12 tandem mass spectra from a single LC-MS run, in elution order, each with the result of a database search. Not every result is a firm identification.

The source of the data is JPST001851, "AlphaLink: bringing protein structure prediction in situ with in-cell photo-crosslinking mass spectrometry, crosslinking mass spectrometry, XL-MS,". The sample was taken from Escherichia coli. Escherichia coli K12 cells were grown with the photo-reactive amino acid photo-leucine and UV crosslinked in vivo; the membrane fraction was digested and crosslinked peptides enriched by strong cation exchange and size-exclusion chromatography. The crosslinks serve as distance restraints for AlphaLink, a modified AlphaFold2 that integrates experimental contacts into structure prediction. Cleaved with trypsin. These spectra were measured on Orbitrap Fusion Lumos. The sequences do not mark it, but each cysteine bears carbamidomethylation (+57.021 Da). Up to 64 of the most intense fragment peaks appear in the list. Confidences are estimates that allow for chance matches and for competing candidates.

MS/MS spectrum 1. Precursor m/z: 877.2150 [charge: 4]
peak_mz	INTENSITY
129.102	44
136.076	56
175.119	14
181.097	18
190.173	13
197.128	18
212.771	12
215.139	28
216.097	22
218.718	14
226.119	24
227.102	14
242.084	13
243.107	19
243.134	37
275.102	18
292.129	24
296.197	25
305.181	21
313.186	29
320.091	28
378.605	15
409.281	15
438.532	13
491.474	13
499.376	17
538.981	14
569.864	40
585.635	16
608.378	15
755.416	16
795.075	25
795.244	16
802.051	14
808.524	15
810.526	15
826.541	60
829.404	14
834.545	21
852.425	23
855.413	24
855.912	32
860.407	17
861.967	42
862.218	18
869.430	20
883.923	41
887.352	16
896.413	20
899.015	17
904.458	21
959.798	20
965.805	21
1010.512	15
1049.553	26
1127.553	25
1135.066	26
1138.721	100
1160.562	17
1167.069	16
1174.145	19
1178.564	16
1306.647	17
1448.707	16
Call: GM[Oxidation]DVADKISQVPTHDVGPYQNVPSKPVVILSAK (confidence 60%); anything else (confidence 40%)
Peak annotations:
129.102	y1-H2O
136.076	imm Y
296.197	int. PVV
305.181	y3
313.186	int. PSK
320.091	b3
409.281	int. PVVI
569.864	y11^2
608.378	int. PSKPVV
808.524	y8-H2O
826.541	y8
855.413	b16^2
855.912	b16^2 iso1
883.923	b17^2
899.015	y17^2
1138.721	y11
1160.562	b11

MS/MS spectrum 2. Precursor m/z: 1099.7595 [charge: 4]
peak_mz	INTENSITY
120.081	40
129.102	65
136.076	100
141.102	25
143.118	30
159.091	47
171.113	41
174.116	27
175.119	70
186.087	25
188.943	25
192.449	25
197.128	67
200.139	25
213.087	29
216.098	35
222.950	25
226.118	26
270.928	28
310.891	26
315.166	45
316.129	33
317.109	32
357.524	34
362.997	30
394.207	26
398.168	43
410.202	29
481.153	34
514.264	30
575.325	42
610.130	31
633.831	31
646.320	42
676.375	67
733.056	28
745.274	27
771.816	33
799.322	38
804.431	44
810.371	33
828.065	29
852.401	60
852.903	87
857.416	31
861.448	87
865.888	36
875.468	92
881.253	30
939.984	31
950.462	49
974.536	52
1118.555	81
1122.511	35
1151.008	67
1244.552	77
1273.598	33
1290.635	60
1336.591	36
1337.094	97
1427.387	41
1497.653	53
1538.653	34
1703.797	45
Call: LGFKGETQINSDLTGYGQWEYNFQGNNSEGADAQTGNKTR (confidence 90%)
Peak annotations:
120.081	imm F
136.076	imm Y
143.118	a2
159.091	imm W
171.113	b2
175.119	y1
186.087	int. GQ
192.449	y5^3
315.166	int. KGE
316.129	int. WE
317.109	int. NSD
394.207	y7-NH3^2
575.325	y5
676.375	y6
804.431	y7
810.371	y16^2
861.448	b8
865.888	y17-NH3^2
875.468	y8
974.536	b9
1118.555	y11
1151.008	y21^2
1273.598	b12-NH3
1290.635	b12
1336.591	y24^2
1337.094	y24^2 iso1

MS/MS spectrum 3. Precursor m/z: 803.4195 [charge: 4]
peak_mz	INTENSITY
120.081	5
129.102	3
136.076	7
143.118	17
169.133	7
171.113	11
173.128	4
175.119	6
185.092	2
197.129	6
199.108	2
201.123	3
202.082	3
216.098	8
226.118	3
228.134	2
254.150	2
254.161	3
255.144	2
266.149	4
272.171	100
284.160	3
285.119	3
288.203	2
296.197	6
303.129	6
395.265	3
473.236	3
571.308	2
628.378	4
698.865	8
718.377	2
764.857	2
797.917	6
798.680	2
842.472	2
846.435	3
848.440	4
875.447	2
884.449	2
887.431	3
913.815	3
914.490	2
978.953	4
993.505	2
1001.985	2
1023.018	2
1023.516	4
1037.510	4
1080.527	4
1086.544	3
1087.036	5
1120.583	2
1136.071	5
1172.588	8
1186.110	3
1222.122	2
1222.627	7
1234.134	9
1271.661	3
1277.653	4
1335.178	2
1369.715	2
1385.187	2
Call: AVTNSPVVVALDYHNRDDALAFVDKIDPR (confidence 90%)
Peak annotations:
120.081	imm F
136.076	imm Y
143.118	a2
169.133	int. PV-CO
171.113	b2
173.128	int. VT-CO
175.119	y1
185.092	int. SP
197.129	int. PV
201.123	int. VT
202.082	int. NS
216.098	int. TN
254.150	b3-H2O
254.161	y2-H2O
255.144	y2-NH3
266.149	int. SPV-H2O
272.171	y2
284.160	int. SPV
285.119	int. TNS-H2O
296.197	int. PVV
303.129	int. TNS
395.265	int. PVVV
473.236	b5
628.378	y5
842.472	y7
1023.018	y17^2
1023.516	y17^2 iso1
1080.527	y18^2
1172.588	y20^2
1222.122	y21^2
1271.661	y22^2
1369.715	y24^2

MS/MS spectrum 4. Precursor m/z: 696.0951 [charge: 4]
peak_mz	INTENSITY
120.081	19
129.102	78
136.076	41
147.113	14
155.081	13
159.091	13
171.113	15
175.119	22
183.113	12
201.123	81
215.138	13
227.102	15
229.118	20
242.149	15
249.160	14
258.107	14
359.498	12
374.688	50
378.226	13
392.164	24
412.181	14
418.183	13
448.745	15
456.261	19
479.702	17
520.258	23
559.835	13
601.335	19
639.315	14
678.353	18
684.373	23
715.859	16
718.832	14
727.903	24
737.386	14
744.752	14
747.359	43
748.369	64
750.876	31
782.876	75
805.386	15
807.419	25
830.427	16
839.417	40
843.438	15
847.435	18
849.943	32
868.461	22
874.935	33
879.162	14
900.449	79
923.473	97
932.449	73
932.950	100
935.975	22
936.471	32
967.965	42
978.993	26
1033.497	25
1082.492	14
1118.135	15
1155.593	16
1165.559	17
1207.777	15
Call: DIKPFM[Oxidation]VADALADFSRDEHLM[Oxidation]SLK (confidence 90%)
Peak annotations:
120.081	imm F
129.102	y1-H2O
147.113	y1
171.113	int. VA
201.123	a2
229.118	b2
258.107	int. ADA
374.688	b6^2
392.164	int. PFM[Oxidation]
520.258	int. KPFM[Oxidation]
601.335	b5
684.373	b6-CH4SO
747.359	y12^2
748.369	b6
750.876	y13-CH4SO^2
782.876	y13^2
807.419	y14-CH4SO^2
839.417	y14^2
847.435	b7
874.935	y15^2
900.449	y16-CH4SO^2
932.449	y16^2
932.950	y16^2 iso1
967.965	y17^2
1033.497	b9

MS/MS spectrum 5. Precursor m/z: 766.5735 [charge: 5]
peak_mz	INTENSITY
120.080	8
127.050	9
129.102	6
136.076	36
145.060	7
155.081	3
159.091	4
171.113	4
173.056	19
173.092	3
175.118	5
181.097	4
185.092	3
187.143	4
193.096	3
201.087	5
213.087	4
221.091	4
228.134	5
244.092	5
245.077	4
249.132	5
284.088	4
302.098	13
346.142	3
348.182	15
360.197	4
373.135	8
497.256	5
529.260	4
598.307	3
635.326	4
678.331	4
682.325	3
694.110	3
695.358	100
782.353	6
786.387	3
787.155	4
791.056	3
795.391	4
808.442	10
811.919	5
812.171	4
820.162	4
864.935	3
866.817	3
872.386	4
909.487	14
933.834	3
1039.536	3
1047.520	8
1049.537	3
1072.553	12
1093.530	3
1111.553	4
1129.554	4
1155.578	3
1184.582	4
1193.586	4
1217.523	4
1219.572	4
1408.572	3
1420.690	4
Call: GDEAYSGSRSYYALAESVKNIFGYQYTIPTHQGR (confidence 90%)
Peak annotations:
120.080	imm F
136.076	imm Y
145.060	a2
173.056	b2
173.092	int. EA-CO
175.118	y1
193.096	int. GY-CO
201.087	int. EA
221.091	int. GY
228.134	int. NI
245.077	int. DE
249.132	y4^2
284.088	b3-H2O
302.098	b3
348.182	y6^2
360.197	y3
373.135	b4
497.256	y4
598.307	y5
678.331	y6-NH3
695.358	y6
808.442	y7
909.487	y8
1072.553	y9
1420.690	y12

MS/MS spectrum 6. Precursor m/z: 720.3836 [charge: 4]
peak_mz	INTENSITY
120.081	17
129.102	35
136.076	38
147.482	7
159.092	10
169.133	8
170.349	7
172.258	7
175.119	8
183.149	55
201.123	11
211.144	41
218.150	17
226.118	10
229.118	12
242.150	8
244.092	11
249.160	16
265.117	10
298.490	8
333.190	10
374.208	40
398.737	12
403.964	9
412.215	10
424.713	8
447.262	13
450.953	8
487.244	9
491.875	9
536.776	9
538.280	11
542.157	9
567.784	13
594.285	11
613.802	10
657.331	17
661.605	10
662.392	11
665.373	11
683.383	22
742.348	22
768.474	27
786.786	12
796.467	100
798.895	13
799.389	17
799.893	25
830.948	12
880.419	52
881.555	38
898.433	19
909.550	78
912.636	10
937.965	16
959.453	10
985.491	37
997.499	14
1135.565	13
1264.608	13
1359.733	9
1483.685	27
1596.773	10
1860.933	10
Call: GGTRPITLIPIYIGYEHVMEVGTYAK (confidence 90%)
Peak annotations:
129.102	y1-H2O
136.076	imm Y
183.149	int. PI-CO
201.123	y2-NH3
211.144	int. PI
218.150	y2
229.118	int. EV
265.117	int. TY
333.190	b7-H2O^2
374.208	int. PIY
398.737	b8^2
447.262	int. IYIG
567.784	y10^2
657.331	y17^3
665.373	b7-H2O
683.383	b7
742.348	y13^2
768.474	a8
796.467	b8
798.895	y14^2
880.419	y15^2
881.555	a9
898.433	y8
909.550	b9
985.491	y17^2
997.499	y9
1483.685	y13
1596.773	y14

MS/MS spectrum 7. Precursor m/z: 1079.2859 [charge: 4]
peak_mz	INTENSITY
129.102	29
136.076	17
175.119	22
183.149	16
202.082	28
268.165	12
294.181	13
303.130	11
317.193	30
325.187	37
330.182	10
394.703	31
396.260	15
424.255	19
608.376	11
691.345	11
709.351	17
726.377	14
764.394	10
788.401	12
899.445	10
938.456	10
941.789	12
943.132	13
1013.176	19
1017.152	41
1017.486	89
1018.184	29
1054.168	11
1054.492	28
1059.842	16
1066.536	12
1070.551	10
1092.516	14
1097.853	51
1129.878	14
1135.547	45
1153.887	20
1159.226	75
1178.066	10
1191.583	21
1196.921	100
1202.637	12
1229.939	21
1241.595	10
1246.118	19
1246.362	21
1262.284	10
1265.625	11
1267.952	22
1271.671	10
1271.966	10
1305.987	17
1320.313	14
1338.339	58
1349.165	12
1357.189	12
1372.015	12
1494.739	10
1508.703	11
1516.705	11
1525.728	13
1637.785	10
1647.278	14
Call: SNTPLNVLALNQPENIENRVNICYFALSPEDEARDAAR (confidence 90%)
Peak annotations:
136.076	imm Y
175.119	y1
202.082	b2
303.130	b3
317.193	y3
325.187	int. PLN
330.182	y6^2
394.703	y7^2
424.255	int. PLNV
608.376	int. PLNVLA
709.351	b7-NH3
726.377	b7
788.401	y7
941.789	y24^3
1017.152	y26^3
1017.486	y26^3 iso1
1059.842	y27^3
1097.853	y28^3
1135.547	y29^3
1159.226	y30^3
1196.921	y31^3
1229.939	y32^3
1267.952	y33^3
1516.705	y26-NH3^2

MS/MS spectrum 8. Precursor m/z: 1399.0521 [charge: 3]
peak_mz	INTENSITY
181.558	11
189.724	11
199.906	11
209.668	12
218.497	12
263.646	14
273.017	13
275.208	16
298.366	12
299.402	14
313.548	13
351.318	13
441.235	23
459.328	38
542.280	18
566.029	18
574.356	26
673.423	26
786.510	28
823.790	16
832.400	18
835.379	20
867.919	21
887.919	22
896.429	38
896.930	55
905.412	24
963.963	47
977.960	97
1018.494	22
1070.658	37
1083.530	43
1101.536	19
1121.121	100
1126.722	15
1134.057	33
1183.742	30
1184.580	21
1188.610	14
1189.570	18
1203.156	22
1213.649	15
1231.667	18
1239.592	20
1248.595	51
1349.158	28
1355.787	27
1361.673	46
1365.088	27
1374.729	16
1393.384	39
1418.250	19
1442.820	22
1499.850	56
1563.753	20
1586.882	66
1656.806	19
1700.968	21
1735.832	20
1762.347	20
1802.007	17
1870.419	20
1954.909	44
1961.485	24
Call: ISEETHHALTELSTNAGYPITETLSGSGDLGQVLVDAIKK (confidence 90%)
Peak annotations:
275.208	y2
441.235	int. PITE
459.328	y4
542.280	int. PITET
574.356	y5
673.423	y6
786.510	y7
832.400	b15^2
867.919	b16^2
887.919	b17-NH3^2
896.429	b17^2
896.930	b17^2 iso1
905.412	b8
977.960	b18^2
1018.494	b9
1070.658	y10
1101.536	b10-H2O
1121.121	y22^2
1183.742	y11
1189.570	b22-NH3^2
1239.592	b23-H2O^2
1248.595	b11
1355.787	y13
1361.673	b12
1393.384	prec-NH3^3
1442.820	y14
1499.850	y15
1586.882	y16
1954.909	b18

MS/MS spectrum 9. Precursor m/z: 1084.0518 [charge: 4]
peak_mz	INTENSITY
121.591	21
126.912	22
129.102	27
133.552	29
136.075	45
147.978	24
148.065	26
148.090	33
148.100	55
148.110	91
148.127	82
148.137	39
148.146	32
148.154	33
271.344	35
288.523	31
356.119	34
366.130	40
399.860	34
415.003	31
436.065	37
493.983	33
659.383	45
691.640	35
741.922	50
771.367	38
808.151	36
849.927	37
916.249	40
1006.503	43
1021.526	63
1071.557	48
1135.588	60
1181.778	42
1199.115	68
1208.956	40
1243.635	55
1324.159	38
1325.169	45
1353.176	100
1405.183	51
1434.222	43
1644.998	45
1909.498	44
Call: KQFGPFVSDYAILYGYSQQVNQAMDSGLRPVVDSVNAIR (confidence 60%); anything else (confidence 40%)
Peak annotations:
136.075	imm Y
366.130	int. SDY
659.383	y6
741.922	y14^2
1006.503	b9
1021.526	y19^2
1199.115	y22^2
1324.159	y24^2
1434.222	y26^2

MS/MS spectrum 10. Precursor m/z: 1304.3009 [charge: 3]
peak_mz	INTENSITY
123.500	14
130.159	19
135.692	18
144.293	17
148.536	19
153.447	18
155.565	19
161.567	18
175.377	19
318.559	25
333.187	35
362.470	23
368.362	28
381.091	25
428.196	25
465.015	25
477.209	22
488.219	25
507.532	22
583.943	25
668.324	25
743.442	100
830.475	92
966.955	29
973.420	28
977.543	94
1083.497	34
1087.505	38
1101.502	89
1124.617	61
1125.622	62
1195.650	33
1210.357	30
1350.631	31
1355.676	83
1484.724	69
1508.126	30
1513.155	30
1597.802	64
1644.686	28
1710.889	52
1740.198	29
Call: ALAM[Oxidation]GGIFGGEHSGVNDETQNVLLECAFFSPLSITGR (confidence 90%)
Peak annotations:
333.187	y3
743.442	y7
830.475	y8
977.543	y9
1124.617	y10
1125.622	y10 iso1
1195.650	y11
1355.676	y12
1484.724	y13
1597.802	y14
1710.889	y15

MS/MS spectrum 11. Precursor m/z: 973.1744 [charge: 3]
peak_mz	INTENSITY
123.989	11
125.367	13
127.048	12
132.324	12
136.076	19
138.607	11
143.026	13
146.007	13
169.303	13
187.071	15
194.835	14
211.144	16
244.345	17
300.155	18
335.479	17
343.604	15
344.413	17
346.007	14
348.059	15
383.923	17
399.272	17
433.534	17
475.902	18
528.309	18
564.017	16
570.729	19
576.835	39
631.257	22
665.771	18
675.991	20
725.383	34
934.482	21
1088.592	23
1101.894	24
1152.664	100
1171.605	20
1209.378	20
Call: ADESDLILEGYIAFLDPPKETTAPALK (confidence 60%); anything else (confidence 40%)
Peak annotations:
136.076	imm Y
187.071	b2
300.155	int. LEG
528.309	y10^2
576.835	y11^2
631.257	b6
1152.664	y11

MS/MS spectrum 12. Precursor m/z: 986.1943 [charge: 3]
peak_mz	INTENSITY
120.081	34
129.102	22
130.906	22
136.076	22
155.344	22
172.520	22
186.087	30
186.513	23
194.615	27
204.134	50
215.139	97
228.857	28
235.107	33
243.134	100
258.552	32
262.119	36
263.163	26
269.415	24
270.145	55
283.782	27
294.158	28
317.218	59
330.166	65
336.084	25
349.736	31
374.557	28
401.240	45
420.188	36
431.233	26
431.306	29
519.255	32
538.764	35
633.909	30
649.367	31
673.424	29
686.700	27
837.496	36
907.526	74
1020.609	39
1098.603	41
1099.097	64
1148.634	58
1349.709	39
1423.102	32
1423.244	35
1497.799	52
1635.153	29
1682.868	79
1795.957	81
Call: LESFNAVSSLILGQSENFIAYKDILGK (confidence 90%)
Peak annotations:
120.081	imm F
129.102	y1-H2O
136.076	imm Y
186.087	int. NA
204.134	y2
215.139	a2
235.107	int. SF
243.134	b2
262.119	int. FN
317.218	y3
330.166	b3
401.240	int. SSLI
420.188	int. SFNA
673.424	y6
907.526	y8
1020.609	y9
1098.603	y20^2
1099.097	y20^2 iso1
1497.799	y13
1682.868	y15
1795.957	y16